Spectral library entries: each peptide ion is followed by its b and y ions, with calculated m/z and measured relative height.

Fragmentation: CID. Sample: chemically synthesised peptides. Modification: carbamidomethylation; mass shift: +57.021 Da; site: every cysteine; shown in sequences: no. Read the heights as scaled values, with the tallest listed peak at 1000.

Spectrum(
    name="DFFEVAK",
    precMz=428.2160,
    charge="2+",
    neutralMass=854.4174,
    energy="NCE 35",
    peak_list=[(147.113, 20, "y1"), (218.150, 40, "y2"), (263.103, 330, "b2"), (317.218, 30, "y3"), (370.703, 20, "y6 2+"), (410.171, 70, "b3"), (446.261, 100, "y4"), (539.214, 10, "b4"), (593.329, 1000, "y5"), (638.282, 20, "b5"), (709.319, 30, "b6")]
)

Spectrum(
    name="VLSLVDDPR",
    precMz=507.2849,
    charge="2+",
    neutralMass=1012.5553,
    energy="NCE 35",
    peak_list=[(175.119, 30, "y1"), (213.160, 200, "b2"), (272.172, 1000, "y2"), (300.192, 70, "b3"), (387.199, 50, "y3"), (401.209, 120, "y7 2+"), (413.276, 90, "b4"), (457.751, 20, "y8 2+"), (502.226, 20, "y4"), (512.344, 20, "b5"), (601.294, 280, "y5"), (627.371, 40, "b6"), (714.378, 100, "y6"), (742.398, 680, "b7"), (801.410, 840, "y7")]
)

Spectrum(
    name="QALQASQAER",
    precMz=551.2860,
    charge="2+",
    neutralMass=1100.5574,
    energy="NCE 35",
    peak_list=[(175.119, 95, "y1"), (200.103, 95, "b2"), (304.162, 143, "y2"), (313.187, 238, "b3"), (375.199, 286, "y3"), (395.196, 190, "y7 2+"), (441.246, 95, "b4"), (451.738, 190, "y8 2+"), (503.257, 238, "y4"), (512.283, 95, "b5"), (590.289, 857, "y5"), (661.326, 1000, "y6"), (789.385, 381, "y7"), (902.469, 238, "y8")]
)

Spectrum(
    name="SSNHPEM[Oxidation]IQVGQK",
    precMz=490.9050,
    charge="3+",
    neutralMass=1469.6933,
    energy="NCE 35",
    peak_list=[(147.113, 61, "y1"), (175.071, 91, "b2"), (216.134, 61, "y4 2+"), (280.164, 61, "y5 2+"), (326.638, 30, "b6 2+"), (332.193, 485, "y3"), (336.706, 91, "y6 2+"), (400.156, 667, "b7 2+"), (410.223, 121, "y7 2+"), (426.173, 151, "b4"), (431.261, 1000, "y4"), (456.698, 455, "b8 2+"), (474.745, 30, "y8 2+"), (520.727, 879, "b9 2+"), (523.226, 424, "b5"), (559.320, 697, "y5"), (570.261, 333, "b10 2+"), (591.800, 61, "y10 2+"), (598.772, 61, "b11 2+"), (648.822, 727, "y11 2+"), (652.269, 121, "b6"), (662.801, 242, "b12 2+"), (672.404, 424, "y6"), (692.338, 242, "y12 2+"), (799.304, 364, "b7"), (912.388, 91, "b8"), (1040.447, 61, "b9")]
)

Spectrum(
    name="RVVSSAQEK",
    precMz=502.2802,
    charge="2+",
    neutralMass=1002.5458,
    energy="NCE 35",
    peak_list=[(147.113, 56, "y1"), (221.642, 56, "b4 2+"), (276.155, 167, "y2"), (300.677, 28, "b6 2+"), (325.161, 14, "y6 2+"), (355.245, 139, "b3"), (374.695, 14, "y7 2+"), (404.214, 42, "y3"), (424.230, 500, "y8 2+"), (429.227, 42, "b8 2+"), (442.277, 125, "b4"), (475.251, 139, "y4"), (529.309, 167, "b5"), (562.283, 42, "y5"), (600.346, 431, "b6"), (649.315, 97, "y6"), (728.405, 1000, "b7"), (748.384, 69, "y7"), (847.452, 97, "y8"), (857.448, 806, "b8")]
)

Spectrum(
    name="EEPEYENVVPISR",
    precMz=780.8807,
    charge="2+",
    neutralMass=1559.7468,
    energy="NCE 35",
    peak_list=[(262.151, 20, "y2"), (472.288, 780, "y4"), (571.356, 240, "y5"), (648.251, 30, "b5"), (651.838, 1000, "y11 2+"), (670.425, 30, "y6"), (716.359, 10, "y12 2+"), (913.510, 80, "y8"), (990.405, 80, "b8"), (1076.573, 40, "y9"), (1089.474, 320, "b9"), (1299.610, 20, "b11"), (1302.669, 30, "y11")]
)

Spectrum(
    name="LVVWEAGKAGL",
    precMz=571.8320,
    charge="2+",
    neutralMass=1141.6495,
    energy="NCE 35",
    peak_list=[(189.123, 120, "y2"), (213.160, 330, "b2"), (260.160, 110, "y3"), (312.228, 320, "b3"), (388.255, 210, "y4"), (416.222, 110, "y8 2+"), (442.255, 90, "b8 2+"), (445.277, 730, "y5"), (465.756, 640, "y9 2+"), (477.774, 180, "b9 2+"), (498.307, 380, "b4"), (506.285, 600, "b10 2+"), (515.290, 130, "y10 2+"), (516.314, 740, "y6"), (627.350, 520, "b5"), (645.357, 660, "y7"), (698.387, 550, "b6"), (755.409, 220, "b7"), (831.436, 1000, "y8"), (883.504, 360, "b8"), (930.504, 870, "y9"), (954.541, 540, "b9"), (1011.562, 340, "b10"), (1029.573, 40, "y10")]
)

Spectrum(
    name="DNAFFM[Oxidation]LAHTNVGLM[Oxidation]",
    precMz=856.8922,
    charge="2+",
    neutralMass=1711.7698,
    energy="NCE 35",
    peak_list=[(279.137, 59, "y2"), (301.114, 24, "b3"), (336.159, 259, "y3"), (394.192, 12, "y7 2+"), (435.227, 118, "y4"), (448.183, 24, "b4"), (532.237, 24, "b9 2+"), (549.270, 24, "y5"), (559.770, 35, "y10 2+"), (582.761, 12, "b10 2+"), (595.251, 82, "b5"), (633.305, 35, "y11 2+"), (639.782, 59, "b11 2+"), (650.318, 47, "y6"), (689.316, 118, "b12 2+"), (706.839, 59, "y12 2+"), (717.827, 588, "b13 2+"), (742.286, 82, "b6"), (774.369, 1000, "b14 2+"), (787.377, 153, "y7"), (799.379, 24, "y14 2+"), (926.408, 59, "b8"), (971.498, 82, "y9"), (1063.467, 82, "b9"), (1118.533, 82, "y10"), (1164.514, 59, "b10"), (1265.602, 94, "y11"), (1278.557, 188, "b11"), (1377.626, 894, "b12"), (1412.670, 24, "y12"), (1434.647, 188, "b13"), (1547.731, 235, "b14")]
)

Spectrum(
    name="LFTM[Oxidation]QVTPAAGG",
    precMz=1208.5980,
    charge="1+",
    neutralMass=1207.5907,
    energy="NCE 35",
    peak_list=[(372.188, 20, "y5"), (473.235, 80, "y6"), (572.304, 30, "y7"), (637.301, 50, "b5"), (700.362, 30, "y8"), (736.370, 130, "b6"), (837.417, 540, "b7"), (847.398, 20, "y9"), (934.470, 40, "b8"), (948.445, 70, "y10"), (1005.507, 300, "b9"), (1076.544, 1000, "b10"), (1133.566, 470, "b11")]
)

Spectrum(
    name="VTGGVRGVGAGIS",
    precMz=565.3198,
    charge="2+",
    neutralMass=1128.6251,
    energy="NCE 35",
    peak_list=[(201.123, 20, "b2"), (219.134, 10, "y2"), (276.155, 20, "y3"), (315.166, 10, "b4"), (347.193, 20, "y4"), (404.214, 80, "y5"), (414.235, 30, "b5"), (427.746, 10, "b10 2+"), (456.257, 130, "b11 2+"), (465.262, 80, "y11 2+"), (503.282, 10, "y6"), (512.799, 1000, "b12 2+"), (515.786, 50, "y12 2+"), (570.336, 30, "b6"), (627.357, 20, "b7"), (716.405, 70, "y8"), (726.426, 220, "b8"), (783.447, 50, "b9"), (815.473, 10, "y9"), (854.484, 110, "b10"), (911.506, 210, "b11"), (929.516, 110, "y11")]
)

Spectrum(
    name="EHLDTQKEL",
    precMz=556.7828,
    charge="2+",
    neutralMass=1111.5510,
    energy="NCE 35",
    peak_list=[(261.145, 74, "y2"), (267.109, 235, "b2"), (298.637, 15, "b5 2+"), (362.667, 191, "b6 2+"), (380.193, 177, "b3"), (389.239, 147, "y3"), (426.714, 74, "b7 2+"), (491.235, 1000, "b8 2+"), (492.261, 177, "y8 2+"), (495.220, 103, "b4"), (517.298, 74, "y4"), (596.267, 44, "b5"), (618.346, 191, "y5"), (724.326, 132, "b6"), (733.373, 368, "y6"), (846.457, 515, "y7"), (852.421, 221, "b7"), (981.464, 29, "b8")]
)